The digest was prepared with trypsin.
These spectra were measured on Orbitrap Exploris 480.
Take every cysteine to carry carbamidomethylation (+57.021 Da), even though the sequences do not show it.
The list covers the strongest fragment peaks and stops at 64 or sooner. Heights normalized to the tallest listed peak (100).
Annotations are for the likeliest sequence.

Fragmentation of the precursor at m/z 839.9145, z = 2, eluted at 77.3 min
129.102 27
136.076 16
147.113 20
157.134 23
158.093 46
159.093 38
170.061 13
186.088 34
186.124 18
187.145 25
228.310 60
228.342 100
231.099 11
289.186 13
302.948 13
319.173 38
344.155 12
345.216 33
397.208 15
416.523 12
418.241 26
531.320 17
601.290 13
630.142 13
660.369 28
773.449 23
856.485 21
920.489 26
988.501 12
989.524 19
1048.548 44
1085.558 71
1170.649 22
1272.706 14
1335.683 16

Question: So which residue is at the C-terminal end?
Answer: Arginine, R.

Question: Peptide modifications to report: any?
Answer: Yes. On the peptide: oxidation on M8.

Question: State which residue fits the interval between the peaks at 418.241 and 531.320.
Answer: A gap of 113.079 fits leucine or isoleucine (L/I), residue mass 113.084.

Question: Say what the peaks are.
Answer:
319.173: y3 +GSR
418.241: y4 +V
531.320: y5 +L
660.369: y6 +E
773.449: y7 +I
920.489: y8 +M(ox)
1048.548: y9 +Q
1335.683: y11 +TW
186.088: b2 +NA
344.155: b4 +GT
856.485: y8-CH4SO
158.093: a2
159.093: imm W

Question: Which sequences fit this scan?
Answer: NAGTTWQM(ox)IELVGSR
Match confidence: high

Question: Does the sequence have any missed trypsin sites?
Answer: No.

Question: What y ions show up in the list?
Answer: y3, y4, y5, y6, y7, y8, y9 and y11.